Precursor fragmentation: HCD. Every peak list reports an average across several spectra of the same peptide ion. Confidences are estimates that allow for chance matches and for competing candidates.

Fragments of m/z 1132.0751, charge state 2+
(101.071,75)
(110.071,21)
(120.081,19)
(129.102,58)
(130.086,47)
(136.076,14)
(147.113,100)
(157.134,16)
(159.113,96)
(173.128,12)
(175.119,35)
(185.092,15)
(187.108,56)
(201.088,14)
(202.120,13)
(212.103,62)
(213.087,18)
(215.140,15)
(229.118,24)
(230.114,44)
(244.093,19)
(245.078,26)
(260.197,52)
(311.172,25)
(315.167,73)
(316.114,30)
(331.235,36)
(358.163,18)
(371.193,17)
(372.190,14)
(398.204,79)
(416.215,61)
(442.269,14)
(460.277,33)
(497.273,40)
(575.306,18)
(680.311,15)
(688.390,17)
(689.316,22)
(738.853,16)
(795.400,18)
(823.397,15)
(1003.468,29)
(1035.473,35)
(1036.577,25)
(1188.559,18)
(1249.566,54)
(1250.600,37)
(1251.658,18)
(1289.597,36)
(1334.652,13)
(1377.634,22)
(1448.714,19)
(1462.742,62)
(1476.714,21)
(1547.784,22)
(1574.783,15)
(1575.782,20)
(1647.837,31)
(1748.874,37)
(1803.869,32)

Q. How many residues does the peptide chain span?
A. Residues: 21.

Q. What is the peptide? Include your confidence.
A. SVQTVTGQPDVDQVVLDEAIK, carrying a sodium ion in place of a proton (+21.982 Da) at an undetermined site (confidence 0.99)

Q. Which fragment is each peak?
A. y1 (147.113); a2 (159.113); b4-H2O (398.204); imm(Q) (101.071); b3 (315.167); internal QT-H2O (212.103); y13 (1462.742); b4 (416.215); y1-H2O (129.102); b2 (187.108); b12 (1249.566); y2 (260.197); y1-NH3 (130.086); internal QT (230.114); b5-H2O (497.273); y16 (1748.874); y3 (331.235); b10 (1035.473); y4 (460.277); b17 (1803.869); y15 (1647.837); internal DEA (316.114); internal DE (245.078); internal LD (229.118); b13 (1377.634); internal DQ (244.093); y5 (575.306); internal LDE (358.163); y6 (688.390); internal EA (201.088); y4-H2O (442.269); internal QT-CO (202.120)

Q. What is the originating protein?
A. Probable L,D-transpeptidase YbiS (ybiS, P0AAX8), residues 276 to 296.

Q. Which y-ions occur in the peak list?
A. y1, y2, y3, y4, y5, y6, y13, y15 and y16.

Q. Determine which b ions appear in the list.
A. b2, b3, b4, b10, b12, b13 and b17.